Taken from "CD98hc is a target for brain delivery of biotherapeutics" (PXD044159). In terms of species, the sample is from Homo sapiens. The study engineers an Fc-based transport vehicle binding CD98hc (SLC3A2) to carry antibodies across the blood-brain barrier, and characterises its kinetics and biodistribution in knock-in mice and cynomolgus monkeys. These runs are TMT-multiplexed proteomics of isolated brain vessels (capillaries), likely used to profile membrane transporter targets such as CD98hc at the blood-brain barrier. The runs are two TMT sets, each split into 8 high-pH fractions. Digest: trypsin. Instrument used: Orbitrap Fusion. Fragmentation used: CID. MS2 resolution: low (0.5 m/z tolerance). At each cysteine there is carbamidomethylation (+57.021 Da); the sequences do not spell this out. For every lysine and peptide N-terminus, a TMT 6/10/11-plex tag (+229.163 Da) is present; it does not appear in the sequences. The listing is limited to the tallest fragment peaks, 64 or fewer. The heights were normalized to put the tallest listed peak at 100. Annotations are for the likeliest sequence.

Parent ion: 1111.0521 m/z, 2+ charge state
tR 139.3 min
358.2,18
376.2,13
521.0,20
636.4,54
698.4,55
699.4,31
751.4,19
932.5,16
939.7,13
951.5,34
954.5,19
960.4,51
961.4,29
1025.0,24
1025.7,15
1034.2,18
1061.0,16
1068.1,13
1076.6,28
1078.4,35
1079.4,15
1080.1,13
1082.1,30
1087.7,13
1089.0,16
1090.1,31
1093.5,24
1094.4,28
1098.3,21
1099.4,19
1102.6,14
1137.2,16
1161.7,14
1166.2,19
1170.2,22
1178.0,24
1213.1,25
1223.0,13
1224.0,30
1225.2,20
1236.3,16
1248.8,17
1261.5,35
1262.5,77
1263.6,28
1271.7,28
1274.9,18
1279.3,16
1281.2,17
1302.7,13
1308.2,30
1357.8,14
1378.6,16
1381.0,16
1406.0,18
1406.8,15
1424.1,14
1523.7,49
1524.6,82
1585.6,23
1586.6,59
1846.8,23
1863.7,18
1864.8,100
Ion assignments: b1 (358.2), y1 (376.2), y3 (636.4), b4 (698.4), b4 isotope (699.4), y4 (751.4), y13 2+ or a6 (932.5), y6 (951.5), b6 (960.4), b6 isotope (961.4), y8 (1261.5), y10 (1523.7), b11 (1585.6), y13-NH3 (1846.8), y13 (1863.7)
Proposed sequence: QPQDFDYFTVDMEK (confidence 99%)
Molecular formula: C95[13C]8H151N19[15N]2O31S
Calculated monoisotopic mass: 2220.0815 Da
Backbone bonds with an ion: 7 of 13
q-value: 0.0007
Protein match: Membrane-associated guanylate kinase, WW and PDZ domain-containing protein 2 (MAGI2, Q86UL8)
Measured neutral mass: 2220.090 Da
Residues the ladder does not order: P2-D4, F5-D6, Y7-F8, T9-V10, M12-E13